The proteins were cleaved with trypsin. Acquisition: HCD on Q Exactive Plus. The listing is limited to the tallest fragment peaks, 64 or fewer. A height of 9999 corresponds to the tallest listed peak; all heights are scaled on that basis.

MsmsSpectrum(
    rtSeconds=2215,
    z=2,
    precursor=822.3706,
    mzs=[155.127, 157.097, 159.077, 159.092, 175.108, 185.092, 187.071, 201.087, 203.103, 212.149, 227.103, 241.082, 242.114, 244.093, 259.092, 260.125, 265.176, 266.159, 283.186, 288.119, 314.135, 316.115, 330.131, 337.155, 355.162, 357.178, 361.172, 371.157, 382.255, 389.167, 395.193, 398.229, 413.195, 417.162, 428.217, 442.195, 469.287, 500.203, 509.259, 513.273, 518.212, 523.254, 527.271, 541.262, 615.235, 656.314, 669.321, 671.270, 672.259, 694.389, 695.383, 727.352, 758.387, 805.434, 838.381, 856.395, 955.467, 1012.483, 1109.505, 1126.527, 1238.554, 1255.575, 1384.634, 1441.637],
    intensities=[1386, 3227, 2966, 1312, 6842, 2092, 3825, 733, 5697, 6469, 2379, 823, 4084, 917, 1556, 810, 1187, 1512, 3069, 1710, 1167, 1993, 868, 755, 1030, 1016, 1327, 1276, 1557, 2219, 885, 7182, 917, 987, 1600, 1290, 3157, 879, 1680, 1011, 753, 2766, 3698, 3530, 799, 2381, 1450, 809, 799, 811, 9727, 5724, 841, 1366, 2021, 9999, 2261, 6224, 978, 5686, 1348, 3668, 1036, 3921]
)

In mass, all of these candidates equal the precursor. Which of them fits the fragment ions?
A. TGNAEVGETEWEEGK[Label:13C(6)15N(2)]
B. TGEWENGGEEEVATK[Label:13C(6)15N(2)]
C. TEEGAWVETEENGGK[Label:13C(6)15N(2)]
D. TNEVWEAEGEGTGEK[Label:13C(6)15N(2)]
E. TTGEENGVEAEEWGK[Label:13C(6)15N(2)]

E, TTGEENGVEAEEWGK[Label:13C(6)15N(2)].

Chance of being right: 0.99
Peaks accounted for:
856.395  y7
398.229  y3
175.108  a2
212.149  y2
1012.483  y9
727.352  y6
203.103  b2
1126.527  y10
242.114  b3-H2O
1441.637  y13
187.071  internal GE
527.271  y4
1255.575  y11
157.097  internal GV
159.077  internal TG
656.314  y5
955.467  y8
389.167  b4
185.092  b2-H2O
838.381  y7-H2O
316.115  internal GEE
288.119  internal TGE
509.259  y4-H2O
259.092  internal EE
155.127  y1
1238.554  y11-NH3
361.172  a4
159.092  imm W
371.157  b4-H2O
357.178  internal GVEA
417.162  internal TGEE
1109.505  y10-NH3
244.093  internal EN
500.203  b5-H2O
330.131  internal EAE
241.082  internal EE-H2O
260.125  b3
671.270  b7-H2O
518.212  b5
201.087  internal EA